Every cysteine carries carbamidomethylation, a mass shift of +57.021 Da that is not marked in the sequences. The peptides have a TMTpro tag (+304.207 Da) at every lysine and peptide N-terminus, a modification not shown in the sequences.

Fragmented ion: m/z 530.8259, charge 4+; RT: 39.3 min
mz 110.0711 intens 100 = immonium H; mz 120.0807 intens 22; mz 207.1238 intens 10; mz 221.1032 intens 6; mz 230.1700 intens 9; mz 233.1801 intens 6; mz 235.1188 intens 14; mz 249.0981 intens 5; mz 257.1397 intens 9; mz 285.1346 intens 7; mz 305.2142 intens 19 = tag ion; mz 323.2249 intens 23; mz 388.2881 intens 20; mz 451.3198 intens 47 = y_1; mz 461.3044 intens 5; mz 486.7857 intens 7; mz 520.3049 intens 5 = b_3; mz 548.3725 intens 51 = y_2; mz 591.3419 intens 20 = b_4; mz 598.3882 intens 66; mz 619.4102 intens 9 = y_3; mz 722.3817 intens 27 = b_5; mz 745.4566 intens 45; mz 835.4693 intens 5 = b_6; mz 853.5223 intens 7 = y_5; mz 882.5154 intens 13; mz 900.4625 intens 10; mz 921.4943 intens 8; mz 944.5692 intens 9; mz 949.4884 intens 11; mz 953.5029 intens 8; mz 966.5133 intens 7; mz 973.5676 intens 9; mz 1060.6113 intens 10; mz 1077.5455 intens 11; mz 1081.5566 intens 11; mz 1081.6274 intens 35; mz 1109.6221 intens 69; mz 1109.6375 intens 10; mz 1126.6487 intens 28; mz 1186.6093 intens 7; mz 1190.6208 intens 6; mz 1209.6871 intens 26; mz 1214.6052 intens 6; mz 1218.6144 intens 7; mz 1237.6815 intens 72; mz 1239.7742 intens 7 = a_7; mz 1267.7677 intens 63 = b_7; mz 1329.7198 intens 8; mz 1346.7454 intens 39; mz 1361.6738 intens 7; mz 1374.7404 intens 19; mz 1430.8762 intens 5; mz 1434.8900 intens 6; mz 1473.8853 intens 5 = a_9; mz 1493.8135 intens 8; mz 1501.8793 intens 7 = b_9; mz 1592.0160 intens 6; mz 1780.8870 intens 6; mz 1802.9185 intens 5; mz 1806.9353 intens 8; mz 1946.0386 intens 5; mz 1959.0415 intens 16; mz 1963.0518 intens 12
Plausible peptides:
* SAGAMLKPHAPK (confidence 99%)
Mods: only the fixed ones
Chemical formula: C77[13C]21H165N19[15N]6O23S
Calculated monoisotopic mass: 2119.2758 Da
Cleavages seen: 8 of 11
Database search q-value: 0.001
Taxon: Rattus norvegicus
Residues whose order the peaks leave open: S1-G3, P8-H9

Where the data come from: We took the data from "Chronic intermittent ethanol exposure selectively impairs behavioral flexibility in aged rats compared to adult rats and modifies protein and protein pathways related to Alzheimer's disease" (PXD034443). The sample material stems from Rattus norvegicus. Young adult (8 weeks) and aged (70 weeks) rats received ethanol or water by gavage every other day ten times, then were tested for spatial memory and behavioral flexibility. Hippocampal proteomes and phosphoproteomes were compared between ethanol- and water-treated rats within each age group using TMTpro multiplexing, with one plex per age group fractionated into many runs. Sample conditions: material: hippocampus; time: aged (70 weeks old at start); tmt mix: ethanol gavage and water gavage rats; fraction: 19. Proteolysis: trypsin. Instrument used: Q Exactive HF.